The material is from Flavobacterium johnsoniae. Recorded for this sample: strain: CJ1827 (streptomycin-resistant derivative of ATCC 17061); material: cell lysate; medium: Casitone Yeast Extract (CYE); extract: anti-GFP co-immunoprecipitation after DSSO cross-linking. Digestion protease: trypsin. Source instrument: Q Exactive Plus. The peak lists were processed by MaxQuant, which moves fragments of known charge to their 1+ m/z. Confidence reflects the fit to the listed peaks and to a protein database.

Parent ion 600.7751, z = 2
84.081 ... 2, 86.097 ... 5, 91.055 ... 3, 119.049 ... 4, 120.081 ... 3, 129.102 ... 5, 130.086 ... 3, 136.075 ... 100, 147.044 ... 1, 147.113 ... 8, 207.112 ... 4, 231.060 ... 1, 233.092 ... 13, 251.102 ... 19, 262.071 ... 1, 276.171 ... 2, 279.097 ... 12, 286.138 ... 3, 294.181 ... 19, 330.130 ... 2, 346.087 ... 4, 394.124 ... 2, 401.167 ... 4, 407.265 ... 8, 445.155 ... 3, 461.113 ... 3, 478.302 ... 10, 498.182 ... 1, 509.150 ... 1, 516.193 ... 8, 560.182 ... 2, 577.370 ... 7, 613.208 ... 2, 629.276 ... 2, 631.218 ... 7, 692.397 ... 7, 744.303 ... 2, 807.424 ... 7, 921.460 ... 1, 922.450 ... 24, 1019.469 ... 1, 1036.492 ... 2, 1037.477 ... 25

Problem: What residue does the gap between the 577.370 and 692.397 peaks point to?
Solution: The step is 115.027; aspartate (D) has residue mass 115.027 and matches it.

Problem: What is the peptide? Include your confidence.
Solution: YDDN[Deamidated]DVAIFK (secure)

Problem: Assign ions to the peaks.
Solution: immonium K-NH3 (84.081), immonium L/I (86.097), immonium F (120.081), y1-H2O (129.102), y1-NH3 (130.086), immonium Y (136.075), y1 (147.113), internal DD (231.060), a2 (251.102), y2-H2O (276.171), b2 (279.097), internal DVA (286.138), y2 (294.181), internal N[Deamidated]DV (330.130), internal DDN[Deamidated] (346.087), b3 (394.124), internal N[Deamidated]DVA (401.167), y3 (407.265), internal DN[Deamidated]DV (445.155), internal DDN[Deamidated]D (461.113), y4 (478.302), b4 (509.150), y5 (577.370), y6 (692.397), y7 (807.424), y8 (922.450), y9-H2O (1019.469), y9 (1037.477)

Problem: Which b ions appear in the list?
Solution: b2, b3 and b4.

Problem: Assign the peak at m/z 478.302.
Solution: For m/z 478.302, the assignment is y4: the last 4 residues (AIFK), charge 1+.

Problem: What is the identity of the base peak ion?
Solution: mz=136.075; ion=immonium Y; description=the immonium ion of tyrosine